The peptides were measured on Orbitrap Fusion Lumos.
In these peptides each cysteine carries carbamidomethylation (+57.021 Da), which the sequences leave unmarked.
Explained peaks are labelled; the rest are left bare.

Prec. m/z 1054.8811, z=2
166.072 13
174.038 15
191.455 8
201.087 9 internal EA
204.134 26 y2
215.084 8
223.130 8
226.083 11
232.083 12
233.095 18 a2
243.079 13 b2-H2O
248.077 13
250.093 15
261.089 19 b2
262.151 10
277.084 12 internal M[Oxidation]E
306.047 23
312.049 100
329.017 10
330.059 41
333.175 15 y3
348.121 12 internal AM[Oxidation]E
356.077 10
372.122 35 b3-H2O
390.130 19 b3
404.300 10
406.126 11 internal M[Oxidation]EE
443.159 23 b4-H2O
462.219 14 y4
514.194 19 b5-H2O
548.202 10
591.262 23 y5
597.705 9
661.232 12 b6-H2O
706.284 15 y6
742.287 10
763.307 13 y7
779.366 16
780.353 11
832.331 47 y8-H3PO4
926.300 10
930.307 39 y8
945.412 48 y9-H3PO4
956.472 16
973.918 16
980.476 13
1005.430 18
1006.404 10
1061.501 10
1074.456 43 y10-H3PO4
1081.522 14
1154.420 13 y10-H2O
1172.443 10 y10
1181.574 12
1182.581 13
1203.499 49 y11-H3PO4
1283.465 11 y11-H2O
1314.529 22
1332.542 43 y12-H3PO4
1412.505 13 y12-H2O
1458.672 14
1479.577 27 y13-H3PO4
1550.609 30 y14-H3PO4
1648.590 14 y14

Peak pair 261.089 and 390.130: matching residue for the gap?
Gap of 129.041 observed, consistent with residue mass 129.043 for glutamate (E).

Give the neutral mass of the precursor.
2107.748 Da, found by subtracting 1.00728 from the m/z and multiplying the difference by 2.

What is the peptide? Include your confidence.
- EMEAAM[Oxidation]EEEIS[Phospho]GDEEEGK - 99%

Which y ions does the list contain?
y2, y3, y4, y5, y6, y7, y8, y10 and y14.